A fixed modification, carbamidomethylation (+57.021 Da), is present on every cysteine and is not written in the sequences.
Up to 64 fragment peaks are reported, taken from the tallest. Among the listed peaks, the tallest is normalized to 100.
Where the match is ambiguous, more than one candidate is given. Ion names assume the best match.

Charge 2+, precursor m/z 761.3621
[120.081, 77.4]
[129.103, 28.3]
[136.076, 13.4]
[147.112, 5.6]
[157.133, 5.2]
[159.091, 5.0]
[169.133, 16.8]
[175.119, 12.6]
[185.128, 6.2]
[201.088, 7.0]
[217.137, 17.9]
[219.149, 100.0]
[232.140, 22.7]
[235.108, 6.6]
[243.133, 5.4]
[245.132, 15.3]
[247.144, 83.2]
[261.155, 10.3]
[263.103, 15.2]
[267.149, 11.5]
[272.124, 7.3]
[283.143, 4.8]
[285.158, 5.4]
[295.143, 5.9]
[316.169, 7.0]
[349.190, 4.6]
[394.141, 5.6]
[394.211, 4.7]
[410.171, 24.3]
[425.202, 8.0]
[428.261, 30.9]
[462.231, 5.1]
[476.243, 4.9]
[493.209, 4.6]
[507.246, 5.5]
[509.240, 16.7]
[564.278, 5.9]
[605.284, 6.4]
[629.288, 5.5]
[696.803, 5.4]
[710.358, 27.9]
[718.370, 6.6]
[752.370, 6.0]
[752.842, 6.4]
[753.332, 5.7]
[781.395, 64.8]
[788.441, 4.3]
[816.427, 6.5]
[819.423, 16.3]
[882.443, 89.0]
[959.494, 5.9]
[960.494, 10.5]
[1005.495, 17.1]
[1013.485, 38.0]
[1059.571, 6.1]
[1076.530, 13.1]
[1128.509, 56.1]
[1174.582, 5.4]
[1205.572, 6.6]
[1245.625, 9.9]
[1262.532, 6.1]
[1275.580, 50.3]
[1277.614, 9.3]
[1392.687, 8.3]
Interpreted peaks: immonium F = 120.081, y1 = 175.119, a2 = 219.149, y2 = 232.140, internal FD-CO = 235.108, b2 = 247.144, internal FD = 263.103, internal FF-CO = 267.149, internal GQP = 283.143, internal FF = 295.143, internal FDM = 394.141, b3 = 394.211, internal FFD = 410.171, y4 = 428.261, y10 2+ = 507.246, b4 = 509.240, y12-H2O 2+ = 629.288, y7 = 710.358, precursor-NH3 2+ = 752.842, y8 = 781.395, y9 = 882.443, y10 = 1013.485, y11 = 1128.509, y12 = 1275.580
Assignment: VFFDMTAD[Dehydrated]GQPVGR (prob. 85%); else something unlisted (prob. 15%)
Molecular formula: C68H100N18O20S
Calculated monoisotopic mass: 1520.7082 Da
Error: +1.0 ppm
Matched intensity: 69%
Source protein: Peptidyl-prolyl cis-trans isomerase (PSYICH_LOCUS8913, A0A9P0D042)
Position in protein: 47-60
Protein's organism: Psylliodes chrysocephalus
Measured neutral mass: 1520.710 Da
Order taken from the database: V1-F2, D8-Q10, P11-V12

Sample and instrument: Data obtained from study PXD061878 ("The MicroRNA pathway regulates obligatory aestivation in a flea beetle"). The sample analysed here came from Psylliodes chrysocephalus. Sample details: material: whole body, adult females (pool of 4). Proteins were subjected to digestion with trypsin. How were the spectra acquired? On Q Exactive, using HCD.